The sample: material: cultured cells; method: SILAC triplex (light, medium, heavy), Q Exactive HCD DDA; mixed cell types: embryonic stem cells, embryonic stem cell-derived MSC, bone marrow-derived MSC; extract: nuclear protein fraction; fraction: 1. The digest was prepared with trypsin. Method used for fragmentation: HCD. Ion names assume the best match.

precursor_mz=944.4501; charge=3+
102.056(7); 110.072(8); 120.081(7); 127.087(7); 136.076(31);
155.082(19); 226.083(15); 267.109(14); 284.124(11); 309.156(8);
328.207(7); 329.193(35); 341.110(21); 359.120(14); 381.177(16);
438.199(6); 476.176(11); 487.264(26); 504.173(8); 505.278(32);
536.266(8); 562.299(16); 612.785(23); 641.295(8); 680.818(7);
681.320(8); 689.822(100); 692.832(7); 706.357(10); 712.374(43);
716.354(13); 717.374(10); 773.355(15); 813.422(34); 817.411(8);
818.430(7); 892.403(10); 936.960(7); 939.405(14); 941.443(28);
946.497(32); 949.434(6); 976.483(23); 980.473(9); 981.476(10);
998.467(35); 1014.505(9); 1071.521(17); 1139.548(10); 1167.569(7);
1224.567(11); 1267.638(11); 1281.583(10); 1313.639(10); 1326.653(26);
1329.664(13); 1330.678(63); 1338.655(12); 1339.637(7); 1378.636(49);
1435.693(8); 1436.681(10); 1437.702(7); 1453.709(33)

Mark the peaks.
329.193 (y3); 487.264 (y5); 773.355 (y8); 941.443 (y10); 998.467 (y11); 1224.567 (y13); 612.785 (y13^2); 1281.583 (y14); 641.295 (y14^2); 1378.636 (y15); 689.822 (y15^2); 155.082 (b2); 309.156 (b4); 505.278 (b6); 562.299 (b7); 813.422 (b10); 1014.505 (b12); 1071.521 (b13); 1267.638 (b15); 1453.709 (b17); 680.818 (y15-H2O^2); 1435.693 (b17-H2O); 1436.681 (b17-NH3); 127.087 (a2); 284.124 (internal GEP); 381.177 (internal EPGP); 438.199 (internal PGPEG); 102.056 (imm(E)); 681.320 (y15-H2O^2 13C)

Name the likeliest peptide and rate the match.
GPPGPVGPPGSNGPVGEPGPEGPAGNDGTPGR - very strong, 99%

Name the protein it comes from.
Collagen alpha-2(V) chain (COL5A2, P05997), residues 1029 to 1060.

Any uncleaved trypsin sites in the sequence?
Zero missed sites.

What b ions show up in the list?
b2, b4, b6, b7, b10, b12, b13, b15 and b17.

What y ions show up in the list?
y3, y5, y8, y10, y11, y13, y14 and y15.